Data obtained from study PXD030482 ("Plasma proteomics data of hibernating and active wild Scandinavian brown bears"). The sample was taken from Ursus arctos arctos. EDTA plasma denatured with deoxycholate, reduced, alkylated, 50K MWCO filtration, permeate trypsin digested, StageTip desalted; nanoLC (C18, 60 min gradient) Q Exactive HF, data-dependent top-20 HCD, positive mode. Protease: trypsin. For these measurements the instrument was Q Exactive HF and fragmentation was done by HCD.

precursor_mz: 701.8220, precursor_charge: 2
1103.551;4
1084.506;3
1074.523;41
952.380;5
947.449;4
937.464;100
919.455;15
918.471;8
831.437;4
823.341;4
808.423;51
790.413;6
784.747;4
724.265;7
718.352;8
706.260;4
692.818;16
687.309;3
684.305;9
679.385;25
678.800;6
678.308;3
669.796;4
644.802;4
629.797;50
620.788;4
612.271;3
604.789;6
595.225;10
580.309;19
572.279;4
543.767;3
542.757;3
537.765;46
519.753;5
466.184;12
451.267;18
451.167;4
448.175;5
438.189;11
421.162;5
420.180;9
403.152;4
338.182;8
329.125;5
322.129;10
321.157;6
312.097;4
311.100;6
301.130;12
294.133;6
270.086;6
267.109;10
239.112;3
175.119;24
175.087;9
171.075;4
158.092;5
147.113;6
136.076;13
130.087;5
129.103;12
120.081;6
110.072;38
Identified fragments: 937.464 (y(7)), 808.423 (y(6)), 537.765 (y(8)²⁺), 1074.523 (y(8)), 110.072 (Imm-H), 679.385 (y(5)), 175.119 (y(1)), 580.309 (y(4)), 451.267 (y(3)), 692.818 (p-H2O²⁺), 919.455 (y(7)-H2O), 136.076 (Imm-Y), 466.184 (b(3)), 301.130 (a(2)), 438.189 (a(3)), 267.109 (int(HE)), 595.225 (b(4)), 338.182 (y(2)), 724.265 (b(5)), 790.413 (y(6)-H2O), 321.157 (y(2)-NH3), 448.175 (b(3)-H2O), 329.125 (b(2)), 158.092 (y(1)-NH3), 952.380 (b(7)), 312.097 (b(2)-NH3), 823.341 (b(6)), 706.260 (b(5)-H2O), 239.112 (int(HE-CO))
Sequence: (+27.99)-NWHEEVELYR - 0.60
Observed mass: 1401.629 Da